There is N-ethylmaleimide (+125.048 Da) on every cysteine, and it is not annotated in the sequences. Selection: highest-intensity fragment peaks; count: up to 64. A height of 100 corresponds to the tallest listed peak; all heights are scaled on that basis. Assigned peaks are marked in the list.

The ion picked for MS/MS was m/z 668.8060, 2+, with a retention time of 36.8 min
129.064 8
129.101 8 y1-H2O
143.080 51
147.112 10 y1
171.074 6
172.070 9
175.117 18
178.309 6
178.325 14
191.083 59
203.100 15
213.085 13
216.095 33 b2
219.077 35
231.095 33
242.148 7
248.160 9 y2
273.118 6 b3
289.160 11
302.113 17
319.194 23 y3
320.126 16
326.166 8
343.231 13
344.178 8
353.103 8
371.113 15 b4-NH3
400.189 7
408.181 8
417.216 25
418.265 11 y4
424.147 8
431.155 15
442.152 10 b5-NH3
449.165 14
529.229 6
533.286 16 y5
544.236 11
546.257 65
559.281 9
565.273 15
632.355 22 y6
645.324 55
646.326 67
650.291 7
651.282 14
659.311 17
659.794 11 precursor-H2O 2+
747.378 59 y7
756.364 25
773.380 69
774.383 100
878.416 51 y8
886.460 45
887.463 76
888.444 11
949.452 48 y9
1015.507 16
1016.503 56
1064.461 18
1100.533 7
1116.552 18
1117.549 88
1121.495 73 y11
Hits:
1) TNGDAMDVDVATK - 99%
Modifications: none | Elemental formula: C53H89N15O23S | Calculated monoisotopic mass: 1335.5976 Da | Mass error: -0.1 ppm | Intensity explained: 25% | Bonds covered: 11 of 12 | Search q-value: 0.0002 | Neutral mass: 1335.597 Da | Order taken from the database: T1-N2

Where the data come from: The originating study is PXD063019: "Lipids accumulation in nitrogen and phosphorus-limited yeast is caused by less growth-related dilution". The study covers Yarrowia lipolytica and Rhodotorula toruloides. The proteins had been digested by trypsin. The experiment used HCD for fragmentation.